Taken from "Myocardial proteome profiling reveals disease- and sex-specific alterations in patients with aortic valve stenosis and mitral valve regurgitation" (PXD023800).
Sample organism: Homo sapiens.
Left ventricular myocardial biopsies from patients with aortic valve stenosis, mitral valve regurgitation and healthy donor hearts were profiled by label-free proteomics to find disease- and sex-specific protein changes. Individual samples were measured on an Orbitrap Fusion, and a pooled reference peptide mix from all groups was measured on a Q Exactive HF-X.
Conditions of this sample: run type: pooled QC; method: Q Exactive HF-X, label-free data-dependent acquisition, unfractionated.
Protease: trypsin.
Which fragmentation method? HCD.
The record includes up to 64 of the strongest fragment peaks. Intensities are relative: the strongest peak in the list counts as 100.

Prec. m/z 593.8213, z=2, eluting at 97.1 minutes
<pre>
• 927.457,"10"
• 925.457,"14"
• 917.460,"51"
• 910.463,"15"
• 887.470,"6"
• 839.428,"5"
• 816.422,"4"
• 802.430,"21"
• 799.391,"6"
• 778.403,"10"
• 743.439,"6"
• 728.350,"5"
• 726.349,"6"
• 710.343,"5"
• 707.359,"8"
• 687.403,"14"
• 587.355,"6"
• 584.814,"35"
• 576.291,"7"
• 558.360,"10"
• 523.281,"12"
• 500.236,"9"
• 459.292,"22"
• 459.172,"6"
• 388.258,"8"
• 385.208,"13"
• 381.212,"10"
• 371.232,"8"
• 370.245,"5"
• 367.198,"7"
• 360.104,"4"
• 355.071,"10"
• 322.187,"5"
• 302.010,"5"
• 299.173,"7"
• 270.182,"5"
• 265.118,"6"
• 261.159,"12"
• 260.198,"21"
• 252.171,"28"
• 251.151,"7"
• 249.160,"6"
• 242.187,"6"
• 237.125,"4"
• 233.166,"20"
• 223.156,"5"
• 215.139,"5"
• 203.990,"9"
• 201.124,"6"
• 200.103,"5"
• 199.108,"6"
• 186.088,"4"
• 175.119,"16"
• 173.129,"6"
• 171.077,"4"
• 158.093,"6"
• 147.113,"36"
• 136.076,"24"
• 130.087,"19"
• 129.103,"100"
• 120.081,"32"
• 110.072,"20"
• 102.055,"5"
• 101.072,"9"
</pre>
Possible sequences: {"[+27.9949]-LKDDEVAQLK": "90%"}
Mods: formylation on the N-terminus
Chemical formula: C51H87N13O19
Precursor mass error: +3.3 ppm
Intensity explained: 61%
Bonds covered: 9 of 9
Protein match: L-lactate dehydrogenase B chain (LDHB, P07195)
Location: 309-318
Species: Homo sapiens
Order not fixed by the main ion series: none
Annotation:
ion	m/z
y1-H2O	129.10
y8	917.46
y1	147.11
precursor-H2O++	584.81
b2-H2O	252.17
y4	459.29
y2	260.20
y7	802.43
y1-NH3	130.09
y6	687.40
b3	385.21
y9++	523.28
y5	558.36
b8	927.46
imm(Q)	101.07
b4	500.24
y3	388.26
y3-NH3	371.23
int VAQ	299.17
b3-H2O	367.20
a2	242.19
b7	799.39
int DDEV	459.17
b6	728.35
b6-H2O	710.34
imm(E)	102.06
b2	270.18
int AQ	200.10
y3-H2O	370.25
int DDE	360.10